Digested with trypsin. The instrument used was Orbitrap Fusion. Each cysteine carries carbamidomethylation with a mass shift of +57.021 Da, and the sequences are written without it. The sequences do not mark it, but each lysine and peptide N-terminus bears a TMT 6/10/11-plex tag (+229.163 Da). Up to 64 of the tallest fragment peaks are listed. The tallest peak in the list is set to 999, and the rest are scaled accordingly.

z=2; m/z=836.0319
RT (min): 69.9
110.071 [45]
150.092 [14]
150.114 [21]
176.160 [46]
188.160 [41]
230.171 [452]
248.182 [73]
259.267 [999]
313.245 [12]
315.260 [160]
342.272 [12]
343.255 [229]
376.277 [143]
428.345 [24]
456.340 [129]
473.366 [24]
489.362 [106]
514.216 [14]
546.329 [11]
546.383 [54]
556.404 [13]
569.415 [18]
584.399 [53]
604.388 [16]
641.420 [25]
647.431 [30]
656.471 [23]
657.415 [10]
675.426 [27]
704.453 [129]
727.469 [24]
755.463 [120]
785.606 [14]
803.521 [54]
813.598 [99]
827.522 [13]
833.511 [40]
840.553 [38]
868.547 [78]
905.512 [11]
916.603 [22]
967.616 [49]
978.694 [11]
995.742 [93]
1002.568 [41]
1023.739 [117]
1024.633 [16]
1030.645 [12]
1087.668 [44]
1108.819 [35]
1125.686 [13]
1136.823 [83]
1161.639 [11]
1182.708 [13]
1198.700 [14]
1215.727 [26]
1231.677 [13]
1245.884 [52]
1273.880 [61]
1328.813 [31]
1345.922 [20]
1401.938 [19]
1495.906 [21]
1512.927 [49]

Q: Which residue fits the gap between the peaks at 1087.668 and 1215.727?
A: Here the gap is 128.059, a match for glutamine (Q) with its residue mass of 128.059.

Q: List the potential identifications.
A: IIQGNLVGTGLK, probability 99%

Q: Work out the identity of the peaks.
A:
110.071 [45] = ?
150.092 [14] = ?
150.114 [21] = ?
176.160 [46] = ?
188.160 [41] = ?
230.171 [452] = intact tag
248.182 [73] = ?
259.267 [999] = ?
313.245 [12] = ?
315.260 [160] = a1
342.272 [12] = ?
343.255 [229] = b1
376.277 [143] = y1
428.345 [24] = a2
456.340 [129] = b2
473.366 [24] = ?
489.362 [106] = y2
514.216 [14] = ?
546.329 [11] = ?
546.383 [54] = y3
556.404 [13] = a3
569.415 [18] = ?
584.399 [53] = b3
604.388 [16] = ?
641.420 [25] = b4
647.431 [30] = y4
656.471 [23] = ?
657.415 [10] = ?
675.426 [27] = ?
704.453 [129] = y5
727.469 [24] = a5
755.463 [120] = b5
785.606 [14] = ?
803.521 [54] = y6
813.598 [99] = ?
827.522 [13] = p-NH3++
833.511 [40] = ?
840.553 [38] = a6
868.547 [78] = b6
905.512 [11] = ?
916.603 [22] = y7
967.616 [49] = b7
978.694 [11] = ?
995.742 [93] = ?
1002.568 [41] = ?
1023.739 [117] = ?
1024.633 [16] = b8
1030.645 [12] = y8
1087.668 [44] = y9
1108.819 [35] = ?
1125.686 [13] = b9
1136.823 [83] = ?
1161.639 [11] = ?
1182.708 [13] = b10
1198.700 [14] = y10-NH3
1215.727 [26] = y10
1231.677 [13] = ?
1245.884 [52] = ?
1273.880 [61] = ?
1328.813 [31] = y11
1345.922 [20] = ?
1401.938 [19] = ?
1495.906 [21] = ?
1512.927 [49] = ?

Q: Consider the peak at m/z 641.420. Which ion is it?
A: What appears at m/z 641.420 is b4, namely the first 4 residues (IIQG), charge 1+.

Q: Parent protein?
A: 6,7-dimethyl-8-ribityllumazine synthase (ribH, P11998), residues 3 to 14.

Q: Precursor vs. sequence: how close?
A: Compared with the calculated m/z (836.0321), the error amounts to -0.2 ppm.